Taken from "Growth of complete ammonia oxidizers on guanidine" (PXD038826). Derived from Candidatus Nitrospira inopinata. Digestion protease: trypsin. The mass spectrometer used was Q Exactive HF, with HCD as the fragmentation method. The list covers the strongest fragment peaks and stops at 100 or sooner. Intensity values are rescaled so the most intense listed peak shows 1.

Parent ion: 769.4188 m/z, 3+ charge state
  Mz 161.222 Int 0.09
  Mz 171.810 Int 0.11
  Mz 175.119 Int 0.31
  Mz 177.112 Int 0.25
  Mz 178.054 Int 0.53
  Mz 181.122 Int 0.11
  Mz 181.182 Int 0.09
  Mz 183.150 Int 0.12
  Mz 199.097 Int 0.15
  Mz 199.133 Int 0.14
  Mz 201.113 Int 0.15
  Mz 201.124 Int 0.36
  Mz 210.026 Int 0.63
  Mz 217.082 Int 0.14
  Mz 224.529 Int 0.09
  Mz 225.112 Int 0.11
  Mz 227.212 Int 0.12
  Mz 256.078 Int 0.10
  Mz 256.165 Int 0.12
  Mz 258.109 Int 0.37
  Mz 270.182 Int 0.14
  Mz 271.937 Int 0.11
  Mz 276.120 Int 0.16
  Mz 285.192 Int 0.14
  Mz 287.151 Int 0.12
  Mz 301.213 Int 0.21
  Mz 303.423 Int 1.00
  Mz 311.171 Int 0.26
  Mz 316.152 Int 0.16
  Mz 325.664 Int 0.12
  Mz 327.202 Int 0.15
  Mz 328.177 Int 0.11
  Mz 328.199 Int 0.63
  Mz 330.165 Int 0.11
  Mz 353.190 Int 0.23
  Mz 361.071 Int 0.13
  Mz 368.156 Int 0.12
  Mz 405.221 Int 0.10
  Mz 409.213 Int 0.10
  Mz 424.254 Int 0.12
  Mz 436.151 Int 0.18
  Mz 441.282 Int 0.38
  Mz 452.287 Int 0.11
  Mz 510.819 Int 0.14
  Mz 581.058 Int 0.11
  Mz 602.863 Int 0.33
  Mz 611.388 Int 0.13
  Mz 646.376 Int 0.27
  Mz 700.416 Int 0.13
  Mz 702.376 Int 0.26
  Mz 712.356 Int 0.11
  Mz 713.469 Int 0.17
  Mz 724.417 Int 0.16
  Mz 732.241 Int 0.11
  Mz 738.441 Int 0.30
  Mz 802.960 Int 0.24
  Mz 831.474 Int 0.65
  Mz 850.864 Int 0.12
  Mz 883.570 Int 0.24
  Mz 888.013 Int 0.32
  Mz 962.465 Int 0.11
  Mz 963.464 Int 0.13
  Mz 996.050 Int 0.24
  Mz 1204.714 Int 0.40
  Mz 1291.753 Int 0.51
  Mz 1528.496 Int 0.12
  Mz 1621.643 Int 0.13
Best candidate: SDISELGEAISPSHAVQILLAR
Confidence: near certain, 98%
Mods: none | Molecular formula: C100H168N28O34 | Backbone bonds with an ion: 11 of 21 | Order not fixed by the main ion series: S1-I3, S4-E5, A9-I10, P12-S13, A15-V16, Q17-A21
Peak labels: 175.12 y(1); 258.11 int. GEA; 316.15 b(3); 330.17 int. ISE; 510.82 y(9)^2+; 602.86 y(11)^2+; 646.38 y(12)^2+; 713.47 y(6); 738.44 y(14)^2+; 802.96 y(15)^2+; 831.47 y(16)^2+; 883.57 y(8); 888.01 y(17)^2+; 996.05 y(19)^2+; 1204.71 y(11); 1291.75 y(12)